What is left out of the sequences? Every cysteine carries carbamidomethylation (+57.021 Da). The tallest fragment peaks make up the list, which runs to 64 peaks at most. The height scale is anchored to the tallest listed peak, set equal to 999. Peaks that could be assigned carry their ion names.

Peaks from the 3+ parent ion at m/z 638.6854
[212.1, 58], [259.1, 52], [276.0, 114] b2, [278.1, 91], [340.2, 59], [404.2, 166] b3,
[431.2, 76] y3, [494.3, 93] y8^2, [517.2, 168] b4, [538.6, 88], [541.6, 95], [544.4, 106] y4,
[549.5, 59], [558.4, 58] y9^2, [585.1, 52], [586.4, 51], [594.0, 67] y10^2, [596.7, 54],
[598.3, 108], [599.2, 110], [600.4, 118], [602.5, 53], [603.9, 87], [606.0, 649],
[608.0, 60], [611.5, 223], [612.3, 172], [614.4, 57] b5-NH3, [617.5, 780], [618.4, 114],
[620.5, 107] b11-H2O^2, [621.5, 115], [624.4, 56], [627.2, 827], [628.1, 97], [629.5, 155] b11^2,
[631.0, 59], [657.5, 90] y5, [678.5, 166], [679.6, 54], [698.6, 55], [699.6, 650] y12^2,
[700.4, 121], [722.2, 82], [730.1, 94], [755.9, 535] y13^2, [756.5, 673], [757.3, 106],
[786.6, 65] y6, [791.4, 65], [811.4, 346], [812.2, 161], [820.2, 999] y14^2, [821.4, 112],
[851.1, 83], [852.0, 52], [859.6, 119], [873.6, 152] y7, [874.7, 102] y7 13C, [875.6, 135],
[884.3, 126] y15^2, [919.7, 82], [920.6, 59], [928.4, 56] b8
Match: M(ox)QQLNPAEISEIIKQR
Conf.: secure
Mods: oxidation on M1
Molecular formula: C81H140N24O27S
Theoretical neutral mass: 1913.0040 Da
Intensity explained: 37%
Backbone bonds with an ion: 12 of 15
Measured neutral mass: 1913.034 Da

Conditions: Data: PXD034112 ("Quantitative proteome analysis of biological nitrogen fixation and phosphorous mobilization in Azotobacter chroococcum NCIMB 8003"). Experimental condition: organism: Azotobacter chroococcum; strain: NCIMB 8003; material: cells. The proteins underwent trypsin digestion. Precursors were fragmented using CID; instrument: Orbitrap Fusion. Fragment m/z values are accurate only to about 0.5.